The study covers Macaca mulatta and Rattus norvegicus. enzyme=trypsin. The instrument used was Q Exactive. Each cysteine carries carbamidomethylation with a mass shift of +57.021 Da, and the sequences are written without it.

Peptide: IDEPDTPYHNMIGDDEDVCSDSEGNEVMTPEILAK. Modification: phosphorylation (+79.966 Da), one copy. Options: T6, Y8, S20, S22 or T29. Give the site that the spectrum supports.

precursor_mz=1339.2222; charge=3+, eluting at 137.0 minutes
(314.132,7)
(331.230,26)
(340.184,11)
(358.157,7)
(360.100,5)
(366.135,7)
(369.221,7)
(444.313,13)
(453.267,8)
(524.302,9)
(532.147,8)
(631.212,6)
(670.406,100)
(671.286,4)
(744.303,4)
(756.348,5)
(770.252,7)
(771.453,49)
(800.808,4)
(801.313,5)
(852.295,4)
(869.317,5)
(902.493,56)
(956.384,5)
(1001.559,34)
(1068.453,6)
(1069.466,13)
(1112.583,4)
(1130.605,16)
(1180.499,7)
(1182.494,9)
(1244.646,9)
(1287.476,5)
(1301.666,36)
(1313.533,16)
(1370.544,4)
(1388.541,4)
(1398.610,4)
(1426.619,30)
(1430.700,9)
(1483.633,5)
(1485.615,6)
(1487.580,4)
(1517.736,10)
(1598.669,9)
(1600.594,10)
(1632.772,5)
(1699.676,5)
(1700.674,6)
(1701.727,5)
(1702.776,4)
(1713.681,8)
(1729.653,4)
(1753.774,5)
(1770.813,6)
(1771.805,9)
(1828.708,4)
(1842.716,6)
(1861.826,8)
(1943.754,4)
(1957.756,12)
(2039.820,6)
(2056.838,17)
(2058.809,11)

Ion(s) y14 at 1517.736 and y15 at 1632.772: match for S20, no match for S22. The assignment to S20 agrees with y7 at 771.453, y8 at 902.493 and y12 at 1301.666, while the assignment to T29 does not. Fits S20, not Y8: b11 at 1313.533, b12 at 1426.619 and b18 at 2056.838. Answer: S20 (IDEPDTPYHNMIGDDEDVCS[Phospho]DSEGNEVMTPEILAK).

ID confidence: secure, 98%
Peak assignments: [(314.132, "int. PDT"), (331.230, "y3"), (340.184, "int. PEI"), (358.157, "b3"), (360.100, "int. DDE"), (444.313, "y4"), (453.267, "int. PEIL"), (524.302, "int. PEILA"), (670.406, "y6"), (671.286, "b6"), (771.453, "y7"), (902.493, "y8"), (1001.559, "y9"), (1068.453, "b9"), (1112.583, "y10-18"), (1130.605, "y10"), (1182.494, "b10"), (1244.646, "y11"), (1301.666, "y12"), (1313.533, "b11"), (1426.619, "b12"), (1430.700, "y13"), (1483.633, "b13"), (1517.736, "y14"), (1598.669, "b14"), (1632.772, "y15"), (1713.681, "b15"), (1842.716, "b16"), (1861.826, "y17-98"), (1957.756, "b17"), (2056.838, "b18")]